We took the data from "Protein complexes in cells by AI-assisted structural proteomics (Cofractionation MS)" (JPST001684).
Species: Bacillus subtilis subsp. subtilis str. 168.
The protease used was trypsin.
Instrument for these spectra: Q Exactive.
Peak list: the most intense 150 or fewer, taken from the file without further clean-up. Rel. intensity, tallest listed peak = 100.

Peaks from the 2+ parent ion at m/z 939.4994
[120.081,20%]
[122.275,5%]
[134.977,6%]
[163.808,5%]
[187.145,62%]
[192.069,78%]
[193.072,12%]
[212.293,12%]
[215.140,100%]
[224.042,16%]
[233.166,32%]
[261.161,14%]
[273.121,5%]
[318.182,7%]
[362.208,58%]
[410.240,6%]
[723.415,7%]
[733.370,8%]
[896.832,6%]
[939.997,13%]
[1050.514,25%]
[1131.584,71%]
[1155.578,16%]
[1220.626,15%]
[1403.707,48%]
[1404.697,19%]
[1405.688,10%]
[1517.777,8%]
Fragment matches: 733.370 y6+ | 1131.584 y10+ | 1403.707 y14+ | 215.140 b2+ +TI | 362.208 b3+ +F | 187.145 a2+ | 233.166 int. IF-CO | 261.161 int. IF | 273.121 int. GGGT | 318.182 int. FIG | 120.081 immonium F
Assignment: TIFIGGGTPTSLSEEQLK (90%)
Modifications: none; Elemental formula: C83H136N20O29; Share of listed intensity explained: 62%; Bonds covered: 5 of 17; Protein match: Heme chaperone HemW (hemW, P54304); Species: Bacillus subtilis; Neutral mass: 1876.984 Da